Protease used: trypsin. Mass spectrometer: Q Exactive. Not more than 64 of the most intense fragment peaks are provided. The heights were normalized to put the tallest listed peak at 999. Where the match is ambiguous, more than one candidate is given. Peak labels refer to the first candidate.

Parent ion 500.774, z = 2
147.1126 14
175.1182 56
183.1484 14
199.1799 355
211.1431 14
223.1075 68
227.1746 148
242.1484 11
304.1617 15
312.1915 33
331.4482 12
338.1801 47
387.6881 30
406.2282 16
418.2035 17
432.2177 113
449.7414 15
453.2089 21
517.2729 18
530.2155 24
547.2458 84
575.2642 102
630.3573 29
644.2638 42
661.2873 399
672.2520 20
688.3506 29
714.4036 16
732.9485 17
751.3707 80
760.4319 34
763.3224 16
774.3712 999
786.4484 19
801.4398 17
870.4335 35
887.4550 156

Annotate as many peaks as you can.
y1 at 175.1182, y2 at 304.1617, y3 at 432.2177, y4 at 547.2458, y5 at 661.2873, y6 at 774.3712, y6(2+) at 387.6881, y7 at 887.4550, b2 at 227.1746, y4-NH3 at 530.2155, y5-NH3 at 644.2638, y7-NH3 at 870.4335, a2 at 199.1799

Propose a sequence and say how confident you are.
LLLNDQER
Conf.: 99%
Competing matches: none in contention

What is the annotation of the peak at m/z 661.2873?
m/z 661.2873: y5, the last 5 residues (NDQER), charge 1+.

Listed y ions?
y1, y2, y3, y4, y5, y6 and y7.

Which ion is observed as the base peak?
At m/z 774.3712 the ion is y6, which denotes the last 6 residues (LNDQER), charge 1+.

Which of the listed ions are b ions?
b2.